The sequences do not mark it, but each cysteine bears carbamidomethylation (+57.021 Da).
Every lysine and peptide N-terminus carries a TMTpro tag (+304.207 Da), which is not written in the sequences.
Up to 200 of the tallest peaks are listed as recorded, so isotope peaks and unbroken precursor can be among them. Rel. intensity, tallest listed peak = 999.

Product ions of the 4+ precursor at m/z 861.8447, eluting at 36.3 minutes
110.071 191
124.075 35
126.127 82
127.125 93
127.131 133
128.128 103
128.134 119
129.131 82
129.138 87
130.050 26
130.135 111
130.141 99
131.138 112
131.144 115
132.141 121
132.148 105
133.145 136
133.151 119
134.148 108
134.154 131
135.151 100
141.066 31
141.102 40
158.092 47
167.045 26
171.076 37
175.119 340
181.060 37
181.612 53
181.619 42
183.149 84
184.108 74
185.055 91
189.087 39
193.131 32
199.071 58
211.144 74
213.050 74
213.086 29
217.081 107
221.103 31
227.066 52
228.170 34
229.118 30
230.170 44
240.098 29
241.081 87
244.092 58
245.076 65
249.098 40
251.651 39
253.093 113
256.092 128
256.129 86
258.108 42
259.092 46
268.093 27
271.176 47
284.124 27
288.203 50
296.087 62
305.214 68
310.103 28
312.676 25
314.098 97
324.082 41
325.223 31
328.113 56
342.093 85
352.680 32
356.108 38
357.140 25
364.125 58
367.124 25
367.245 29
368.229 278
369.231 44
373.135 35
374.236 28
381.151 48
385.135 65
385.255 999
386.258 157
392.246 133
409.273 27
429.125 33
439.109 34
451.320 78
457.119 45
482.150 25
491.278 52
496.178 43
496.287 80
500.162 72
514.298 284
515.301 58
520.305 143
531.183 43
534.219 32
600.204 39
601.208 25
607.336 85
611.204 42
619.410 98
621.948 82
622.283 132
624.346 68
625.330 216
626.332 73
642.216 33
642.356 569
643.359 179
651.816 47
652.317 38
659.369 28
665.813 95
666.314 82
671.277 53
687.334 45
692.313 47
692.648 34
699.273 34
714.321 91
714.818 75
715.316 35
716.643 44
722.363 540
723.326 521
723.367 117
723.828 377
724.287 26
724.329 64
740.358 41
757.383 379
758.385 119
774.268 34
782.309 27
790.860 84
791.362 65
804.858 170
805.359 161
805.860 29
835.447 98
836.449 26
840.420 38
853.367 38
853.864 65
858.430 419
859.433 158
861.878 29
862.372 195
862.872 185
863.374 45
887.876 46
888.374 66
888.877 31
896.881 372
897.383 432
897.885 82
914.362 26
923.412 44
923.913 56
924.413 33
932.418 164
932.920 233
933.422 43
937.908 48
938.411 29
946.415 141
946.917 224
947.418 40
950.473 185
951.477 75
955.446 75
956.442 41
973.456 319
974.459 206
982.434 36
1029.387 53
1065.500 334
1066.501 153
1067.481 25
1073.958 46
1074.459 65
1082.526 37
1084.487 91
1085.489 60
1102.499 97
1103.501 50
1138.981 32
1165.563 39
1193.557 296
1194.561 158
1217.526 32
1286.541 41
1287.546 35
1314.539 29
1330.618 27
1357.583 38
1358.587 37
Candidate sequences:
* SQSDLDDQHDYDS(ph)VAS(ph)DEDTDQEPLR (confidence 0.99)
Mods: phosphorylation on S13 and phosphorylation on S16; Elemental formula: C127[13C]7H205N35[15N]2O65P2; Bond coverage: 21 of 25; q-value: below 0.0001; From protein: ARF GTPase-activating protein GIT1 (GIT1, Q9Y2X7); Protein positions: 373-398; Order not fixed by the main ion series: D12-S16
Fragment matches:
110.071 → imm H
126.127 → reporter ion
127.125 → reporter ion
127.131 → reporter ion
128.128 → reporter ion
128.134 → reporter ion
129.131 → reporter ion
129.138 → reporter ion
130.135 → reporter ion
130.141 → reporter ion
131.138 → reporter ion
131.144 → reporter ion
132.141 → reporter ion
132.148 → reporter ion
133.145 → reporter ion
133.151 → reporter ion
134.148 → reporter ion
134.154 → reporter ion
135.151 → reporter ion
158.092 → y1-NH3
175.119 → y1
183.149 → int PL-CO
189.087 → int DT-CO
193.131 → y3^2
199.071 → int DT-H2O
211.144 → int PL
217.081 → int DT
227.066 → int DE-H2O
229.118 → int DL
240.098 → int QE-H2O
244.092 → int DQ
245.076 → int DE
253.093 → int HD
258.108 → int QE
271.176 → y2-NH3
288.203 → y2
305.214 → cleaved tag
312.676 → y5-H2O^2
367.245 → y3-H2O
368.229 → y3-NH3
369.231 → y3-NH3 13C
373.135 → int DQE
381.151 → int DQH
385.255 → y3
386.258 → y3 13C
392.246 → b1
496.178 → int DDQH
496.287 → y4-H2O
514.298 → y4
515.301 → y4 13C
520.305 → b2
531.183 → int HDYD
607.336 → b3
624.346 → y5-H2O
625.330 → y5-NH3
626.332 → y5-NH3 13C
642.356 → y5
643.359 → y5 13C
665.813 → b9^2
666.314 → b9^2 13C
714.321 → b10-H2O^2
714.818 → b10-H2O^2 13C
715.316 → b10-H2O^2 13C2
722.363 → b4
723.326 → b10^2
723.367 → b4 13C
723.828 → b10^2 13C
724.329 → b10^2 13C2
740.358 → y6-NH3
757.383 → y6
758.385 → y6 13C
804.858 → b11^2
805.359 → b11^2 13C
805.860 → b11^2 13C2
835.447 → b5
836.449 → b5 13C
840.420 → y7-H2O
853.367 → b12-H2O^2
853.864 → b12-NH3^2
858.430 → y7
859.433 → y7 13C
896.881 → b13-H3PO4^2
897.383 → b13-H3PO4^2 13C
897.885 → b13-H3PO4^2 13C2
946.415 → b14-H3PO4^2
946.917 → b14-H3PO4^2 13C
947.418 → b14-H3PO4^2 13C2
950.473 → b6
951.477 → b6 13C
955.446 → y8-H2O
956.442 → y8-H2O 13C
973.456 → y8
974.459 → y8 13C
1065.500 → b7
1066.501 → b7 13C
1084.487 → y9-H2O
1085.489 → y9-H2O 13C
1102.499 → y9
1103.501 → y9 13C
1165.563 → a8
1193.557 → b8
1194.561 → b8 13C
1217.526 → y10
1286.541 → y11-H3PO4
1287.546 → y11-H3PO4 13C
1330.618 → b9
1357.583 → y12-H3PO4
1358.587 → y12-H3PO4 13C

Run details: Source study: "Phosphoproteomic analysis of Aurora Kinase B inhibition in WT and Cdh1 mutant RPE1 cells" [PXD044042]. Species: Homo sapiens. Conditions of this sample: strain: RPE1; material: cells; tmt mix: wild type and Cdh1 mutant, barasertib and untreated. The protease here was trypsin. Peptides were fragmented with HCD and the spectra were recorded on Orbitrap Eclipse.